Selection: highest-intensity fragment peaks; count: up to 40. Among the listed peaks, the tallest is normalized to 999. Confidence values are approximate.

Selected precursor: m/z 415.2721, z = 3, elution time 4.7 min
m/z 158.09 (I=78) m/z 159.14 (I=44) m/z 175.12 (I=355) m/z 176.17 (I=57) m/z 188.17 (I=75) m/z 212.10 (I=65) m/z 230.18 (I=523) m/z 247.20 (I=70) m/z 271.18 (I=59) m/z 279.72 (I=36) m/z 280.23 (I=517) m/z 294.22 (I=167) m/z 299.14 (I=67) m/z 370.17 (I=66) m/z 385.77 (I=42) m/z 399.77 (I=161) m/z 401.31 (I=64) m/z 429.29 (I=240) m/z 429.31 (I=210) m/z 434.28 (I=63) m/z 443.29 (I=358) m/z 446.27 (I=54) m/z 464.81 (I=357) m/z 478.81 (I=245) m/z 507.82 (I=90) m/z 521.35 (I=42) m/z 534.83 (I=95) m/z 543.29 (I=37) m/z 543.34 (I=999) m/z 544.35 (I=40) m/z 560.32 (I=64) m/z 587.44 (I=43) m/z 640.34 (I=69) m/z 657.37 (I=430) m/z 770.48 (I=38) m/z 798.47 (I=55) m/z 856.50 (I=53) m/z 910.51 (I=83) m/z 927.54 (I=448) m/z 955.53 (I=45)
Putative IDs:
1) [+229.1629]-K[+229.1629]PNSALR, probability 99%
Calculated monoisotopic mass: 1242.7814 Da
Explained intensity: 19%
Cleavages seen: 4 of 6
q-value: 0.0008
Protein match: Small ribosomal subunit protein uS12 (rpsL, P0A7S5)
Location: 44-50
Taxon: Escherichia coli
Neutral mass: 1242.794 Da
Stretches of unproven order: S4-L6
Peaks accounted for: [(175.12, "y1"), (446.27, "y4"), (560.32, "y5"), (657.37, "y6"), (158.09, "y1-NH3"), (271.18, "y2-NH3"), (543.29, "y5-NH3"), (640.34, "y6-NH3"), (299.14, "internal PNS"), (370.17, "internal PNSA")]

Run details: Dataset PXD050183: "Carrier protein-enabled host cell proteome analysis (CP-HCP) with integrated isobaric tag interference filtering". The specimen is from Escherichia coli. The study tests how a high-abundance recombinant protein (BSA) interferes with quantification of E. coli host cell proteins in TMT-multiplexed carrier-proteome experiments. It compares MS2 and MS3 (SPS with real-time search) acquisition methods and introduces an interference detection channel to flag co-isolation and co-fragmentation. Conditions of this sample: strain: DH5-alpha; material: cell lysate digest; medium: LB broth. Enzymatic digestion was performed using trypsin. MS2 spectra: HCD, acquired on Orbitrap Fusion.